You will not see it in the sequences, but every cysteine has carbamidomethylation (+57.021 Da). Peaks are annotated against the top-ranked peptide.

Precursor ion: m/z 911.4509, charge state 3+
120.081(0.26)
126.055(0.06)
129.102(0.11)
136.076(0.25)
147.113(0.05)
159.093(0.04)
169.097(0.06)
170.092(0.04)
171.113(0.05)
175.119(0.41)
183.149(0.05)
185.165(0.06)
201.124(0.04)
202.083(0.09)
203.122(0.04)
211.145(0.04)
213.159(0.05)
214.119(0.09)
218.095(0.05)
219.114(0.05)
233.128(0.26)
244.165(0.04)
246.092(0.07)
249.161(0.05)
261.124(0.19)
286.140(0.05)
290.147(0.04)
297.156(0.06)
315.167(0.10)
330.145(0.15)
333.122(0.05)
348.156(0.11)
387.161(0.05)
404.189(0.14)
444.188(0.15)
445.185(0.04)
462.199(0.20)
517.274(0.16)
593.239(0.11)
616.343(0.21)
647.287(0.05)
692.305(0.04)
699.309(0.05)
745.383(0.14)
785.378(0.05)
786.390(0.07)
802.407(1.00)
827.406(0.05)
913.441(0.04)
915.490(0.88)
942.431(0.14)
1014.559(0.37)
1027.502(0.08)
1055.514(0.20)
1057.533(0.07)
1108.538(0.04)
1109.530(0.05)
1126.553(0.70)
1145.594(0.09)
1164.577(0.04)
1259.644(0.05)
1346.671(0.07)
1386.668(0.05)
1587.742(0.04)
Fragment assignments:
175.12 → y1
290.15 → y2
404.19 → y3
517.27 → y4
616.34 → y5
745.38 → y6
802.41 → y7
915.49 → y8
1014.56 → y9
1145.59 → y10
1259.64 → y11
1346.67 → y12
214.12 → b2
315.17 → b3
827.41 → b7
942.43 → b8
1055.51 → b9
1126.55 → b10
1386.67 → b12
1587.74 → b14
1108.54 → b20++
387.16 → y3-NH3
785.38 → y7-NH3
297.16 → b3-H2O
1109.53 → b10-NH3
169.10 → AP internal
171.11 → LG internal
185.17 → VL-CO internal
202.08 → SN internal
213.16 → VL internal
218.10 → NM-CO internal
233.13 → PY-CO internal
246.09 → NM internal
261.12 → PY internal
286.14 → GEV internal
330.15 → PYS-H2O internal
333.12 → SNM internal
348.16 → PYS internal
462.20 → PYSN internal
593.24 → PYSNM internal
692.31 → PYSNMV internal
120.08 → F immonium
136.08 → Y immonium
Putative IDs:
1) VNTIFDHDIAPYSNMVLGEVLNDR [0.99]
Calculated mass: 2731.3276 Da
Mass error: +1.2 ppm
Share of listed intensity explained: 86%
Cleavages seen: 18 of 23
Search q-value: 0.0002
Precursor neutral mass: 2731.331 Da

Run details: Proteins were digested with trypsin. Setup: Q Exactive HF, HCD.